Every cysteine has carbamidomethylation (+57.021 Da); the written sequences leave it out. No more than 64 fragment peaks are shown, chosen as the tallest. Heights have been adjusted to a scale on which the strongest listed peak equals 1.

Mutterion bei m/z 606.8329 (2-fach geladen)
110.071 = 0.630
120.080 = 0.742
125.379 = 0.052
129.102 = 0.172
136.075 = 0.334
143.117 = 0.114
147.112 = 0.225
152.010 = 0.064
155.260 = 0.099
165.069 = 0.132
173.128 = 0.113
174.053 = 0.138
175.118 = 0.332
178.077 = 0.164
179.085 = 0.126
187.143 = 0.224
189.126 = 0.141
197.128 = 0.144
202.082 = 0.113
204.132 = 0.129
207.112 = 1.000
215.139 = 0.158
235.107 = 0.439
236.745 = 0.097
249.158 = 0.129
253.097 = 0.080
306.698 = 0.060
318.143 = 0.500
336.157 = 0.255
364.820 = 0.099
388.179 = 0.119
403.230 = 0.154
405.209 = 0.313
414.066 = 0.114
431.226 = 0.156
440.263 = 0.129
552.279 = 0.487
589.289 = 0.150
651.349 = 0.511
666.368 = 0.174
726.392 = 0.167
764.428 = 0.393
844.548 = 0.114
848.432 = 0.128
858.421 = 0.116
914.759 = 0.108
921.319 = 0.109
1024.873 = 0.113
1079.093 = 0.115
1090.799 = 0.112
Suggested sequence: SFTLIVFSNGK 99%
Mods: none | Chemical formula: C57H89N13O16 | Monoisotopic mass: 1211.6550 Da | Mass error: -3.1 ppm | Matched intensity: 56% | Bonds covered: 8 of 10 | Stretches of unproven order: S1-F2, S8-N9
Peak identities:
120.080 → immonium F
129.102 → y1-H2O
147.112 → y1
187.143 → internal-TL-CO
197.128 → internal-TL-H2O
202.082 → internal-SN
204.132 → y2
207.112 → a2
215.139 → internal-TL
235.107 → b2
318.143 → b3-H2O
336.157 → b3
388.179 → y4-NH3
405.209 → y4
431.226 → b4-H2O
552.279 → y5
651.349 → y6
764.428 → y7

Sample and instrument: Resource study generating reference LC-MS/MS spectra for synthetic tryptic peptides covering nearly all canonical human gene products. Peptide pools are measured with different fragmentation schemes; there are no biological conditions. The sample: run type: standard. MS2 fragmentation method: HCD. Sample: chemically synthesised peptides.